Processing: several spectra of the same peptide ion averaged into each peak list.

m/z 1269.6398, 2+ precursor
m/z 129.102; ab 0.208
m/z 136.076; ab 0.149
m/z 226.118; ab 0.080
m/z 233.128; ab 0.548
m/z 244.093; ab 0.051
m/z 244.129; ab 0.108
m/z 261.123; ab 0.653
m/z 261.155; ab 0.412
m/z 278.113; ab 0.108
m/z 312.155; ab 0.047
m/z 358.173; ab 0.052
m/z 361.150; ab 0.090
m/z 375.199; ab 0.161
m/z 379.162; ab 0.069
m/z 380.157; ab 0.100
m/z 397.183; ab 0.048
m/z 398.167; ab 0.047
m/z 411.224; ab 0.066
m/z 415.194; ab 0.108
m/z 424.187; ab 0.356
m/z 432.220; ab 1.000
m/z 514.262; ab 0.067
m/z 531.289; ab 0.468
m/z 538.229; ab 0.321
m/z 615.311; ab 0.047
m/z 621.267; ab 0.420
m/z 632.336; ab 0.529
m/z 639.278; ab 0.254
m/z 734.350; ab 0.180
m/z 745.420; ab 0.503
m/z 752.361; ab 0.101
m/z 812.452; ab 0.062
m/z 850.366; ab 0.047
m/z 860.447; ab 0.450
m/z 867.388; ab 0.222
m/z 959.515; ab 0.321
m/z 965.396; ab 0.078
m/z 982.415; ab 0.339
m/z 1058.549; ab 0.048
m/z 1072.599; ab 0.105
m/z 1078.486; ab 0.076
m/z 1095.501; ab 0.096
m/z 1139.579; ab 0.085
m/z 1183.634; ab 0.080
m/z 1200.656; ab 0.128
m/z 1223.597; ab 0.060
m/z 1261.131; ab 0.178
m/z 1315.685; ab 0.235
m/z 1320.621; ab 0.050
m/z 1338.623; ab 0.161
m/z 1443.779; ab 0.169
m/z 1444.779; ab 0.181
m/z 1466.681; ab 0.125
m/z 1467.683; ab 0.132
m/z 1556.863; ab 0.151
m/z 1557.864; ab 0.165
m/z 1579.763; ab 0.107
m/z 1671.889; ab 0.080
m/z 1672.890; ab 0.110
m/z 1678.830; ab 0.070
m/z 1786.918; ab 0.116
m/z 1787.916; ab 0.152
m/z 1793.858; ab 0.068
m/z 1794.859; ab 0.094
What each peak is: y1-H2O 129.102, Imm-Y 136.076, a2 233.128, internal DQ 244.093, y2-NH3 244.129, b2 261.123, y2 261.155, internal YN 278.113, y3-NH3 358.173, internal YNT-H2O 361.150, y3 375.199, internal YNT 379.162, y4-NH3 415.194, b3 424.187, y4 432.220, y5-NH3 514.262, y5 531.289, b4 538.229, y6-NH3 615.311, b5-H2O 621.267, y6 632.336, b5 639.278, b6-H2O 734.350, y7 745.420, b6 752.361, b7-NH3 850.366, y8 860.447, b7 867.388, y9 959.515, b8-NH3 965.396, b8 982.415, y10 1072.599, b9 1095.501, y11-NH3 1183.634, y11 1200.656, b10 1223.597, parent-NH3++ 1261.131, y12 1315.685, b11-H2O 1320.621, b11 1338.623, y13 1443.779, y13 13C 1444.779, b12 1466.681, b12 13C 1467.683, y14 1556.863, y14 13C 1557.864, b13 1579.763, y15 1671.889, y15 13C 1672.890, b14 1678.830, y16 1786.918, y16 13C 1787.916, b15 1793.858, b15 13C 1794.859
Best hit: PYYNTIDDLKDQIVDLTVGNNK
Reliability: confident, 99%
Monoisotopic mass: 2537.2649 Da
Intensity explained: 94%
Protein match: Keratin, type I cytoskeletal 9 (KRT9, P35527)
Species: Homo sapiens
Residues whose order the peaks leave open: P1-Y2, N21-K22

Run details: Organism: Homo sapiens. Fragmented by HCD.